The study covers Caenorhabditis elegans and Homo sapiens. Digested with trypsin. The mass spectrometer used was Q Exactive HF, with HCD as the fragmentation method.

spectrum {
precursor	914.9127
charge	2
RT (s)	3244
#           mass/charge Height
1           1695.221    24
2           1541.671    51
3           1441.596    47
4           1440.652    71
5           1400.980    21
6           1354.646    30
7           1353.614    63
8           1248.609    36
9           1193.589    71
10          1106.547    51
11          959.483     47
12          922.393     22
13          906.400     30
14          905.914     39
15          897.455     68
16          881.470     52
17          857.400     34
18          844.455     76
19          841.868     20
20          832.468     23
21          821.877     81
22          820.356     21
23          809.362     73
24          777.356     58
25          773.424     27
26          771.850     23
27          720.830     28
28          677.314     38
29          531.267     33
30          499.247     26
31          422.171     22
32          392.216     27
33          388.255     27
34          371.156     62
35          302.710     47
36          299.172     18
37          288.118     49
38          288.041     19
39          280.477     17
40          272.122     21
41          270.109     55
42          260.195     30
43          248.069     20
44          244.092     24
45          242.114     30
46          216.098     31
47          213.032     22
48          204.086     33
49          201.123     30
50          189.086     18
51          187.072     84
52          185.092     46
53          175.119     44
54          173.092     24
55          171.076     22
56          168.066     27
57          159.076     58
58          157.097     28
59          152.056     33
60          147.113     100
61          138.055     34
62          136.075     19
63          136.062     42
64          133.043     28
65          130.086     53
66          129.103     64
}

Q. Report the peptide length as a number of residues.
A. 16 residues.

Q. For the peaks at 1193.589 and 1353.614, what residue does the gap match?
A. For a gap of 160.025, the match is cysteine (C) with carbamidomethylation, with residue mass 160.031.

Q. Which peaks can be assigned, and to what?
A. y1 +K at 147.113 | y2 +L at 260.195 | y3 +Q at 388.255 | y6 +NRD at 773.424 | y7 +A at 844.455 | y8 +D at 959.483 | y9 +F at 1106.547 | y10 +S at 1193.589 | y11 +C(cam) at 1353.614 | y11++ at 677.314 | y12 +S at 1440.652 | y12++ at 720.830 | y13 +T at 1541.671 | y14++ +T at 821.877 | y15++ +A at 857.400 | b2 +DA at 187.072 | b3 +T at 288.118 | b15++ at 841.868 | y1-H2O at 129.103 | y1-NH3 at 130.086 | b3-H2O at 270.109 | b4-H2O at 371.156 | a2 at 159.076 | parent-H2O++ at 905.914 | parent-NH3++ at 906.400 | int. TS-H2O at 171.076 | int. AT at 173.092 | int. TS at 189.086 | int. DQ-CO at 216.098 | int. DQ at 244.092 | int. SC(cam) at 248.069 | imm C(cam) at 133.043

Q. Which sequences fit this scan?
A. DATTSC(cam)SFDANRDQLK (confidence 99%)

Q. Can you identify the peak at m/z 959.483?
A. mz=959.483; ion=y8; description=the last 8 residues (DANRDQLK), charge 1+

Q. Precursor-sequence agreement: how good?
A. The calculated value is m/z 914.9101, and the resulting error is +2.8 ppm.